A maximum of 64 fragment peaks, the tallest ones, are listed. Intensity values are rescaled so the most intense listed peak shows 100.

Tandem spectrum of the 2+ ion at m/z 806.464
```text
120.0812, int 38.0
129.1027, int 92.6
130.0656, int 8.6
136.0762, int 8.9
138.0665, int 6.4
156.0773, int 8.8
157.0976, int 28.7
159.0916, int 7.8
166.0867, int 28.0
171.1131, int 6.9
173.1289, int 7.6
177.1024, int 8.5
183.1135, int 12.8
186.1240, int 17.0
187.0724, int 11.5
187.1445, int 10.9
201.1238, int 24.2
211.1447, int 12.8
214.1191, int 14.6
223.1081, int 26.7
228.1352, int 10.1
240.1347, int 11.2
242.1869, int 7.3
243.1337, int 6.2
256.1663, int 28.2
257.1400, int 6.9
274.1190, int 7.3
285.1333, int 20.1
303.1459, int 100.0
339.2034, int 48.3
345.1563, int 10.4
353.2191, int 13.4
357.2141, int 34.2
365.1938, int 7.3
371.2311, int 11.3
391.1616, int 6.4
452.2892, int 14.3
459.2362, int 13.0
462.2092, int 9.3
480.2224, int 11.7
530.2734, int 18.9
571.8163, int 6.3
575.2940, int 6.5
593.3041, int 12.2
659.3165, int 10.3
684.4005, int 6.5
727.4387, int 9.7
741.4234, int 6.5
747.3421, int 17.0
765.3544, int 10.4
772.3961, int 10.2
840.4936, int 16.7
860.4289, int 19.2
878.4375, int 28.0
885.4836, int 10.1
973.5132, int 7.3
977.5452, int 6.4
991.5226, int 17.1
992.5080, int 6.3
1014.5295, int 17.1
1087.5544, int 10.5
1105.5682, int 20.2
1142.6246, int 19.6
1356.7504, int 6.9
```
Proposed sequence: GVVTIKELLEAGVHF
ID confidence: 99%
Elemental formula: C75H122N18O21
Calculated monoisotopic mass: 1610.9032 Da
Explained intensity: 62%
Backbone bonds with an ion: 12 of 14
Protein's organism: Nitrospira moscoviensis
Measured neutral mass: 1610.913 Da
Order not fixed by the main ion series: G1-V2, G12-V13
Assignments: immonium F (120.0812) | a2 (129.1027) | b2 (157.0976) | y1 (166.0867) | int. VT-28 (173.1289) | int. VT-18 (183.1135) | int. VT (201.1238) | int. AGV (228.1352) | int. IK (242.1869) | int. EL (243.1337) | b3 (256.1663) | y2-18 (285.1333) | y2 (303.1459) | b4-18 (339.2034) | int. IKE-18 (353.2191) | b4 (357.2141) | int. AGVH (365.1938) | int. IKE (371.2311) | b5-18 (452.2892) | y4 (459.2362) | y5 (530.2734) | y10^2+ (571.8163) | y6 (659.3165) | b7 (727.4387) | y7 (772.3961) | y8 (885.4836) | y9 (1014.5295) | y10 (1142.6246) | y12 (1356.7504)
Probably co-isolated: EGVGHLGDLINVADGF (2+), giving b2 (187.0724) | y2 (223.1081) | b5 (480.2224) | b6 (593.3041) | b8 (765.3544) | b9 (878.4375) | b10 (991.5226) | b11 (1105.5682)

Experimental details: This sample is of Nitrospira moscoviensis origin. Deep discovery proteomics of the nitrite-oxidizing bacterium Nitrospira moscoviensis grown on nitrite in a membrane bioreactor, to confirm expression of a genome-scale metabolic model. A soluble/whole-cell protein digest was split into 8 high pH reversed-phase fractions, and a membrane protein fraction was digested with five protease schemes; each was injected in duplicate. Sample details: strain: M-1; genome: NZ_CP011801.1; material: cells; medium: NOB mineral salts medium with nitrite; setting: membrane bioreactor, steady state; extract: membrane protein fraction (DDM solubilised). Cleavage enzyme: chymotrypsin. MS instrument: Q Exactive.